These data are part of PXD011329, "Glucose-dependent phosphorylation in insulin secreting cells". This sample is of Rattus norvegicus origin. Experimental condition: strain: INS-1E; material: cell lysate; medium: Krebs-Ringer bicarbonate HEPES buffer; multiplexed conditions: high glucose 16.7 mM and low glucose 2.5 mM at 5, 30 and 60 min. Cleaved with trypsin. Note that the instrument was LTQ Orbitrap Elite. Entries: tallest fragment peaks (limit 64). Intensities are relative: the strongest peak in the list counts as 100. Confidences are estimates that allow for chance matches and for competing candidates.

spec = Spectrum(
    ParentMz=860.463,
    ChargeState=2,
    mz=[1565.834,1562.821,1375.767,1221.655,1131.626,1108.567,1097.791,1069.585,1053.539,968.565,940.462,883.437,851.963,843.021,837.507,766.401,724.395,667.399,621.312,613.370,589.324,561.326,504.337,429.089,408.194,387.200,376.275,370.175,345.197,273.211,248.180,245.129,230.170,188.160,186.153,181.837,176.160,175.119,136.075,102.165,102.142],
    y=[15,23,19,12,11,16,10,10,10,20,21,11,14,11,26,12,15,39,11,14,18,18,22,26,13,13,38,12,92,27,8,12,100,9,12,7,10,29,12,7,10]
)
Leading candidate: [TMT6plex]-DPFYMGLYQK[TMT6plex]
Certainty: 99%
Also possible: none
Modified residues: a TMT 6/10/11-plex tag on the N-terminus and a TMT 6/10/11-plex tag on K10; Calculated monoisotopic mass: 1718.9108 Da; Intensity explained: 58%; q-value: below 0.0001; Species: Rattus norvegicus; Precursor neutral mass: 1718.911 Da; Order not shown by the fragments: P2-F3
Annotation: y1 = 376.275, y2 = 504.337, y3 = 667.399, y5 = 837.507, y6 = 968.565, y7 = 1131.626, b1 = 345.197, b3 = 589.324, b5 = 883.437, b6 = 940.462, b7 = 1053.539, a3 = 561.326, p-NH3^2 = 851.963, internal PF = 245.129, internal PFY = 408.194, immonium Y = 136.075, tag ion = 230.170